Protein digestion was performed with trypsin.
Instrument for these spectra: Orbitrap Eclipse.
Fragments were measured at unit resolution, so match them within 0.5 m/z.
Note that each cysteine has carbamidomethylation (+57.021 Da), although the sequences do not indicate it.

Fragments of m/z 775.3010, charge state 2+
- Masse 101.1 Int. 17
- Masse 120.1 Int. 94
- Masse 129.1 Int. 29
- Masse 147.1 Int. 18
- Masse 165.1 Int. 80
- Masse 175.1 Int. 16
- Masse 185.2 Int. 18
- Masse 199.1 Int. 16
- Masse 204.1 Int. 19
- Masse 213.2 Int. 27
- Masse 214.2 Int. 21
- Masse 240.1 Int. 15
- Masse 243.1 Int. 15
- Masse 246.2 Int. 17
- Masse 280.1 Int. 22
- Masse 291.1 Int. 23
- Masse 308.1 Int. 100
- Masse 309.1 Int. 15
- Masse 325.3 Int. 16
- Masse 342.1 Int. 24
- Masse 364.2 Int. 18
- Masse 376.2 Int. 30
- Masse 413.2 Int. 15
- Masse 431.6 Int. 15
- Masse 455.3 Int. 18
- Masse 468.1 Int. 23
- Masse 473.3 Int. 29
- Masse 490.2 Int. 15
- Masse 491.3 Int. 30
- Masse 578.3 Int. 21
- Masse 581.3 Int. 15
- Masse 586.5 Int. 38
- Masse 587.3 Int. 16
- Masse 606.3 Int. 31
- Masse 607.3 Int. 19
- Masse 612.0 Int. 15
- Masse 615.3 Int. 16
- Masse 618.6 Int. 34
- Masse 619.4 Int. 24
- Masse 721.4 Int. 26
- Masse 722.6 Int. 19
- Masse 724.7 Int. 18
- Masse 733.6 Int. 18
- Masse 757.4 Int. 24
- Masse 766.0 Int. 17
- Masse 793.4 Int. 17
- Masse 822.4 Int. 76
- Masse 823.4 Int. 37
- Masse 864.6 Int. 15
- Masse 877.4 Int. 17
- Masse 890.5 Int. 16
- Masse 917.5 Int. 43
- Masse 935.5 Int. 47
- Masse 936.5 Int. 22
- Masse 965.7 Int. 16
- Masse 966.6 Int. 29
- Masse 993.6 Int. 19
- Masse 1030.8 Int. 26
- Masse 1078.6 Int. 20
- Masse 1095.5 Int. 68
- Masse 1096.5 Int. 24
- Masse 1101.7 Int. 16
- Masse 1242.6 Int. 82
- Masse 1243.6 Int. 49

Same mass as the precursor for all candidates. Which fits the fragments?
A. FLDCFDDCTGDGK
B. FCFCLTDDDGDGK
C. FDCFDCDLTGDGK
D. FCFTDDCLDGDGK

B: FCFCLTDDDGDGK.

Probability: 0.99
Labelled peaks: 129.1 y1-H2O | 147.1 y1 | 204.1 y2 | 280.1 a2 | 308.1 b2 | 376.2 y4 | 455.3 b3 | 473.3 y5-H2O | 491.3 y5 | 606.3 y6 | 615.3 b4 | 721.4 y7 | 822.4 y8 | 823.4 y8 M+1 | 935.5 y9 | 936.5 y9 M+1 | 1095.5 y10 | 1096.5 y10 M+1 | 1242.6 y11 | 1243.6 y11 M+1